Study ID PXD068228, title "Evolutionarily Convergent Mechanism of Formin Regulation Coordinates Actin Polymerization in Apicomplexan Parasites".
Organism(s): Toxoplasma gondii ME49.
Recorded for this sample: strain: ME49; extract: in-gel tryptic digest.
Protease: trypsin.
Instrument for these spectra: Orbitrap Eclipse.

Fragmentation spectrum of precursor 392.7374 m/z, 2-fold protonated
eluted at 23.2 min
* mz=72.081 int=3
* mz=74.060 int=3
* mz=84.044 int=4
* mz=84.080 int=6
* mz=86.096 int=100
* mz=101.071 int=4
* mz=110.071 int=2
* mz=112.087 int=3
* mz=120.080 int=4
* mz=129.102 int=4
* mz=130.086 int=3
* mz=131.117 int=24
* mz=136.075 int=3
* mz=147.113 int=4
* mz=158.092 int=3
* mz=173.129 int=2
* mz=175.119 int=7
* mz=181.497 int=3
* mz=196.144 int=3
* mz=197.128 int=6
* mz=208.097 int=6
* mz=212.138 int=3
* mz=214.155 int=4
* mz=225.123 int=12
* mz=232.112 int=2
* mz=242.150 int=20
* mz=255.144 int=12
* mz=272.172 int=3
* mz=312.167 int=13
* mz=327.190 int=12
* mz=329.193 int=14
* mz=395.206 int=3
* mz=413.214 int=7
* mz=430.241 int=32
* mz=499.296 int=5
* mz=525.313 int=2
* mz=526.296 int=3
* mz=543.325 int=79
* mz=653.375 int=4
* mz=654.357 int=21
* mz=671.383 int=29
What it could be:
- IQITGPR, probability 99%
Mods: none
Molecular formula: C34H61N11O10
Bond coverage: 6 of 6
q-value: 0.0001
Source protein: Strictosidine synthase subfamily protein (TGME49_289580, S8F003)
Taxon: Toxoplasma gondii
Precursor neutral mass: 783.460 Da
Fragment ions:
* 74.06 = imm T
* 84.04 = imm Q-17
* 86.10 = imm L/I
* 101.07 = imm Q
* 112.09 = imm R-17
* 158.09 = y1-17
* 175.12 = y1
* 214.16 = a2
* 225.12 = b2-17
* 242.15 = b2
* 255.14 = y2-17
* 272.17 = y2
* 312.17 = y3-17
* 327.19 = y6-18^2
* 329.19 = y3
* 413.21 = y4-17
* 430.24 = y4
* 525.31 = y5-18
* 526.30 = y5-17
* 543.33 = y5
* 653.38 = y6-18
* 654.36 = y6-17
* 671.38 = y6